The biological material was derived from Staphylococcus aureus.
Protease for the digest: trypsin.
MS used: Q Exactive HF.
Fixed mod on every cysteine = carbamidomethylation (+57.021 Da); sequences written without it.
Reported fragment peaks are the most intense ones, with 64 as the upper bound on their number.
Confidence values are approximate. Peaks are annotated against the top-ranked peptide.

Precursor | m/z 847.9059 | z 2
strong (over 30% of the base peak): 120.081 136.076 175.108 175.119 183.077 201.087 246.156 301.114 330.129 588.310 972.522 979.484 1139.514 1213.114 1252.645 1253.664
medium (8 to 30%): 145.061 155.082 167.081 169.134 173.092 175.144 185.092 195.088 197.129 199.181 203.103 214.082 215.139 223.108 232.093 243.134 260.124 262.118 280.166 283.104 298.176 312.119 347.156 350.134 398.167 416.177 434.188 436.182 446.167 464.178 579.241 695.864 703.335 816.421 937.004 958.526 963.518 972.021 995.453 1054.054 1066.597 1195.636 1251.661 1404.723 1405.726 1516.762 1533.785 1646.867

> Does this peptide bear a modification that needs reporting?
The answer is no.

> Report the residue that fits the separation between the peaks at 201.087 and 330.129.
gap=129.042; residue=glutamate (E); residue mass=129.043

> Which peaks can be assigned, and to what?
136.076 = imm(Y) | 173.092 = a2 | 175.119 = y1 | 183.077 = b2-H2O | 201.087 = b2 | 246.156 = y2 | 312.119 = b3-H2O | 330.129 = b3 | 588.310 = y5 | 703.335 = y6 | 816.421 = y7 | 979.484 = y8 | 1139.514 = y9

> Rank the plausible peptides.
{"EAEILCYIDNIDAR": "99%"}

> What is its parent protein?
3'-5' exoribonuclease YhaM (yhaM, A0A641A5C2), residues 265 to 278; it is shared, with other genes numbering 2.

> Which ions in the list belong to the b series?
b2 and b3.

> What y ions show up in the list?
y1, y2, y5, y6, y7, y8 and y9.

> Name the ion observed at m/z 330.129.
You are looking at b3 at m/z 330.129, which corresponds to the first 3 residues (EAE), charge 1+.